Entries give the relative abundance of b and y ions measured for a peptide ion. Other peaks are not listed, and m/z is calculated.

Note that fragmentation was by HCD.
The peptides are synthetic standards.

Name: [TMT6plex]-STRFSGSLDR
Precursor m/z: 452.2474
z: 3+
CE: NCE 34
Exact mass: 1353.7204
175.119   100 = y1;
287.679   26 = b3++;
290.146   4 = y2;
317.202   5 = b1;
361.213   3 = b4++;
403.230   6 = y3;
404.729   3 = b5++;
418.250   7 = b2;
433.240   7 = b6++;
469.246   2 = y8++;
476.756   24 = b7++;
490.262   9 = y4;
533.298   15 = b8++;
547.283   22 = y5;
590.812   89 = b9++;
634.315   15 = y6;
781.384   8 = y7

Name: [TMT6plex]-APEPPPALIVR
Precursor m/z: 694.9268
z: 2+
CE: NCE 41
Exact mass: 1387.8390
175.119   30 = y1;
274.187   6 = y2;
301.207   54 = b1;
334.726   5 = y6++;
383.253   14 = y7++;
387.271   4 = y3;
398.260   5 = b2;
431.779   4 = y8++;
527.303   46 = b3;
571.393   3 = y5;
624.355   11 = b4;
668.445   17 = y6;
765.498   17 = y7;
862.551   100 = y8;
889.498   10 = b7;
991.594   3 = y9;
1002.582   5 = b8;
1088.646   29 = y10

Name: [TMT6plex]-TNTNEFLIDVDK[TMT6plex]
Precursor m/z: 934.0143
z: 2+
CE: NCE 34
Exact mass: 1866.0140
331.218   15 = b1;
376.276   100 = y1;
445.261   10 = b2;
491.303   18 = y2;
546.308   9 = b3;
590.371   49 = y3;
660.351   10 = b4;
661.364   3 = y9++;
705.398   30 = y4;
789.394   26 = b5;
818.482   17 = y5;
931.566   13 = y6;
936.462   21 = b6;
1049.547   20 = b7;
1078.635   10 = y7;
1162.631   11 = b8;
1207.677   3 = y8;
1277.657   20 = b9;
1321.720   3 = y9;
1376.726   3 = b10;
1422.768   2 = y10;
1491.753   10 = b11;
1536.811   2 = y11

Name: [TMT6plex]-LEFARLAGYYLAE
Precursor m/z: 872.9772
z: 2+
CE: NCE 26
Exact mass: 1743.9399
148.060   6 = y1;
219.098   23 = y2;
332.182   7 = y3;
343.254   17 = b1;
472.297   20 = b2;
495.245   4 = y4;
515.816   5 = b7++;
619.365   5 = b3;
625.858   10 = b9++;
690.402   4 = b4;
707.390   42 = b10++;
763.932   98 = b11++;
799.451   100 = b12++;
846.503   3 = b5;
1030.625   8 = b7;
1126.589   5 = y10;
1250.709   6 = b9;
1273.658   7 = y11;
1402.700   8 = y12;
1413.773   7 = b10;
1526.857   3 = b11

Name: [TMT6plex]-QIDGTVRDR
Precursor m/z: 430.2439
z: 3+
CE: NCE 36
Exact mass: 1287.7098
175.119   69 = y1;
273.161   3 = y4++;
290.146   11 = y2;
323.685   2 = y5++;
352.196   100 = y6++;
358.229   44 = b1;
409.709   5 = y7++;
466.251   7 = y8++;
471.313   16 = b2;
557.806   12 = b8++;
586.340   49 = b3;
643.361   16 = b4;
744.409   6 = b5

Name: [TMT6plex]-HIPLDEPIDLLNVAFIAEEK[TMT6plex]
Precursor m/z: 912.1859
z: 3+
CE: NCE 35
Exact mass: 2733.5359
289.187   2 = b3++;
367.229   15 = b1;
376.276   28 = y1;
403.242   12 = b5++;
467.763   14 = b6++;
480.313   44 = b2;
505.318   20 = y2;
516.290   16 = b7++;
572.832   5 = b8++;
630.345   100 = b9++;
634.361   22 = y3;
686.887   27 = b10++;
690.450   8 = b4;
705.398   46 = y4;
743.429   8 = b11++;
800.451   16 = b12++;
805.477   21 = b5;
818.482   20 = y5;
849.985   13 = b13++;
885.504   2 = b14++;
934.520   35 = b6;
965.551   24 = y6;
1036.588   29 = y7;
1135.656   5 = y8;
1144.656   6 = b8;
1249.699   9 = y9;
1259.683   15 = b9;
1362.783   3 = y10;
1372.767   6 = b10;
1485.851   2 = b11

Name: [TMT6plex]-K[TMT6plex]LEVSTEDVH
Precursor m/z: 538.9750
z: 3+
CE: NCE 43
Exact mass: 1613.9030
156.077   100 = y1;
255.145   11 = y2;
294.218   6 = b1++;
350.760   5 = b2++;
415.281   39 = b3++;
464.815   11 = b4++;
508.331   12 = b5++;
558.855   5 = b6++;
587.428   4 = b1;
623.376   8 = b7++;
680.890   18 = b8++;
829.555   5 = b3;
928.623   1 = b4;
1015.655   1 = b5;
1360.772   2 = b8